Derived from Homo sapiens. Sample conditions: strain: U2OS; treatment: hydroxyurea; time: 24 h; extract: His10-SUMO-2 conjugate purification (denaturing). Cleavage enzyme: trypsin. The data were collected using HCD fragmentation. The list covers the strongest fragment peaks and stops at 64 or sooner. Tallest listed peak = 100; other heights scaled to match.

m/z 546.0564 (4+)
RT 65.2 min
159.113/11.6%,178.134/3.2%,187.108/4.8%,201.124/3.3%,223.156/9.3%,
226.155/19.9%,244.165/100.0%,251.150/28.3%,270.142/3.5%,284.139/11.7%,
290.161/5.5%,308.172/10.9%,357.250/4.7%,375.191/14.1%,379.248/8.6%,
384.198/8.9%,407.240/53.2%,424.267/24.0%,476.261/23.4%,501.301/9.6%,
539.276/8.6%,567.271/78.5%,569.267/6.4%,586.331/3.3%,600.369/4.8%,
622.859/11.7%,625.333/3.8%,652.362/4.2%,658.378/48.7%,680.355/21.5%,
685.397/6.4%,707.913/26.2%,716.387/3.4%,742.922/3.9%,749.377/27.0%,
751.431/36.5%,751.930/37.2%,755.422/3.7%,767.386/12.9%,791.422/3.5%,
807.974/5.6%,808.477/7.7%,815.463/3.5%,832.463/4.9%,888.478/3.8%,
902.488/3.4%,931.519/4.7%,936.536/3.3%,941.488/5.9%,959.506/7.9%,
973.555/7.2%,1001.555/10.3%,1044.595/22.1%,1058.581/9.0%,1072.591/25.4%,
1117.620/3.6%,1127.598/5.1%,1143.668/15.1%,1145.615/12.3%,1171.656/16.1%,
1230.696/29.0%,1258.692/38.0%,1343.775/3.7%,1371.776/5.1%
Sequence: HLGVC(cam)ISVANNRLFVGSIPK
Probability: 50%
Runners-up: HIGVC(cam)ISVANNRLFVGSIPK (prob. 50%)
Observed mass: 2180.196 Da
Annotated peaks under the best match: 159.113 = int SV-28, 187.108 = int SV, 201.124 = int IS, 223.156 = a2, 226.155 = y2-18, 244.165 = y2, 251.150 = b2, 284.139 = b5^2+, 290.161 = b3-18, 308.172 = b3, 357.250 = y3, 375.191 = b7-18^2+, 379.248 = a4, 384.198 = b7^2+, 407.240 = b4, 501.301 = y5, 539.276 = a5, 567.271 = b5, 600.369 = y6, 622.859 = y11^2+, 652.362 = a6, 658.378 = y12^2+, 680.355 = b6, 707.913 = y13^2+, 742.922 = y14-17^2+, 749.377 = b7-18, 751.431 = y14^2+, 751.930 = y14^2+ M+1, 767.386 = b7, 791.422 = b14^2+, 807.974 = y15^2+, 808.477 = y15^2+ M+1